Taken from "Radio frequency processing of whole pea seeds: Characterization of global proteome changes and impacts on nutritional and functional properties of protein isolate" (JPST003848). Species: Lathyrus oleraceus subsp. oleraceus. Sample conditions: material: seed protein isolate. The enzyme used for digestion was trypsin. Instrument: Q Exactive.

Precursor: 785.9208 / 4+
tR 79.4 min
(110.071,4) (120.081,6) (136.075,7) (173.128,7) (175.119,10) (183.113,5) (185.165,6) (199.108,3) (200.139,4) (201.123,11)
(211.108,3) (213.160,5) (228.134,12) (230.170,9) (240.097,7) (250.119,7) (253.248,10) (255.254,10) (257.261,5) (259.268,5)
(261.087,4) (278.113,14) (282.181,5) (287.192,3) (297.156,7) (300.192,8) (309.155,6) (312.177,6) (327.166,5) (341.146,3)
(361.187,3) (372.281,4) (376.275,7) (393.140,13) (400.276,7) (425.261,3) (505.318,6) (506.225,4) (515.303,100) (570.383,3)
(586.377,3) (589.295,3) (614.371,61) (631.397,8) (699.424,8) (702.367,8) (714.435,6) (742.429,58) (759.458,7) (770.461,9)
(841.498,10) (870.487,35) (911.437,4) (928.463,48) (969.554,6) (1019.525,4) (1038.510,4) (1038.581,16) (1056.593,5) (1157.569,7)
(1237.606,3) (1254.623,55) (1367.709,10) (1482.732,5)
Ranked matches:
  [+229.1629]-GIDVQQVSLVINYDLPTQPENYLHR, confident
PTMs: a TMT 6/10/11-plex tag on the N-terminus | Monoisotopic mass: 3139.6505 Da | Mass error: +1.1 ppm | Intensity explained: 83% | Bond coverage: 17 of 24 | Neutral mass: 3139.654 Da | Residues whose order the peaks leave open: L9-Y13, T17-Q18, P19-E20, N21-Y22
Labelled peaks:
| m/z | ion |
|---|---|
| 110.071 | imm(H) |
| 136.075 | imm(Y) |
| 173.128 | internal SL-CO |
| 175.119 | y1 |
| 183.113 | internal SL-H2O |
| 185.165 | internal LV-CO |
| 199.108 | internal PT |
| 200.139 | internal VQ-CO |
| 201.123 | internal SL |
| 213.160 | internal LV |
| 228.134 | internal VQ |
| 230.170 | intact tag |
| 250.119 | internal NY-CO |
| 278.113 | internal NY |
| 282.181 | internal VSL-H2O |
| 287.192 | b1 |
| 300.192 | internal VSL |
| 309.155 | internal PTQ-H2O |
| 312.177 | y2 |
| 327.166 | internal PTQ |
| 341.146 | internal PEN |
| 372.281 | a2 |
| 393.140 | internal NYD |
| 400.276 | b2 |
| 425.261 | y3 |
| 506.225 | internal INYD |
| 515.303 | b3 |
| 586.377 | a4 |
| 614.371 | b4 |
| 702.367 | y5 |
| 714.435 | a5 |
| 742.429 | b5 |
| 870.487 | b6 |
| 911.437 | y7-NH3 |
| 928.463 | y7 |
| 969.554 | b7 |
| 1038.510 | y8-H2O |
| 1038.581 | b8-H2O |
| 1056.593 | b8 |
| 1157.569 | y9 |
| 1237.606 | y10-NH3 |
| 1254.623 | y10 |
| 1367.709 | y11 |
| 1482.732 | y12 |
Further peaks fit a co-eluting peptide: [+229.1629]-NILEAAFNTNYEEIEK[+229.1629], charge 3, m/z 786.09; its peaks: y1 376.275, y2 505.318, b3 570.383, b4 699.424, b5 770.461, b6 841.498